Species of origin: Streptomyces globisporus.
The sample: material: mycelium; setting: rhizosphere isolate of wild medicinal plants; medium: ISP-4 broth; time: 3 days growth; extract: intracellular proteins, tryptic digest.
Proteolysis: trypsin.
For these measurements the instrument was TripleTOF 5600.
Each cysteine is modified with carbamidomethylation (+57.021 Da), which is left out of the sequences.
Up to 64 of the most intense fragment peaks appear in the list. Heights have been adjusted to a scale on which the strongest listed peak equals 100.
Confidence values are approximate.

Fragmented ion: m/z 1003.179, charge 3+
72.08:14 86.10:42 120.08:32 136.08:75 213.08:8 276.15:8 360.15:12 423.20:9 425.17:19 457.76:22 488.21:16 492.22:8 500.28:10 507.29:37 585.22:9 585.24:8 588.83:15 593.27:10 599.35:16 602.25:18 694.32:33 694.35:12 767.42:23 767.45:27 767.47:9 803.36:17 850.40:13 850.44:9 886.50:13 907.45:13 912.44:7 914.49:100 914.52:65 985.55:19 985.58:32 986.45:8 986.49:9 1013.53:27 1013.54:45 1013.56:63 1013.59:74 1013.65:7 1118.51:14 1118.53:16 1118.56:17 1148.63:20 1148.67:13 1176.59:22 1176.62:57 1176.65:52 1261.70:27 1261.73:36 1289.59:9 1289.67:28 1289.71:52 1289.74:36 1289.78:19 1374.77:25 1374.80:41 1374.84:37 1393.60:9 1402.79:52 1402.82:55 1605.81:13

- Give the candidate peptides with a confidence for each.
  LRTEVPAFVYLIPDFQNPGGVTTSEEK (near certain, 99%)

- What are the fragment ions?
  imm Y: 136.08
b9: 1013.59
b8: 914.52
b12: 1402.82
b10: 1176.65
imm L/I: 86.10
b9++: 507.29
a11: 1261.73
b11: 1289.74
y6: 694.32
a9: 985.58
imm F: 120.08
b7: 767.45
b8++: 457.76
int. PDFQN: 602.25
y15++: 803.36
b5: 599.35
y11: 1118.53
b10++: 588.83
imm V: 72.08
y8: 850.40
y9: 907.45
int. PDF: 360.15
b4: 500.28
y5: 593.27
y10-H2O: 986.49
y4: 492.22
y2: 276.15

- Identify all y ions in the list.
  y2, y4, y5, y6, y8, y9, y11 and y15.

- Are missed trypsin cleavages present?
  Yes, 1; the enzyme did not cut after R2.

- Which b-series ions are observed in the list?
  b4, b5, b7, b8, b9, b10, b11 and b12.

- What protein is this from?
  Aminotransferase class I/classII large domain-containing protein (SGL43_02451, A0ABN8UYR5), residues 143 to 169; it is shared, with other genes numbering 1.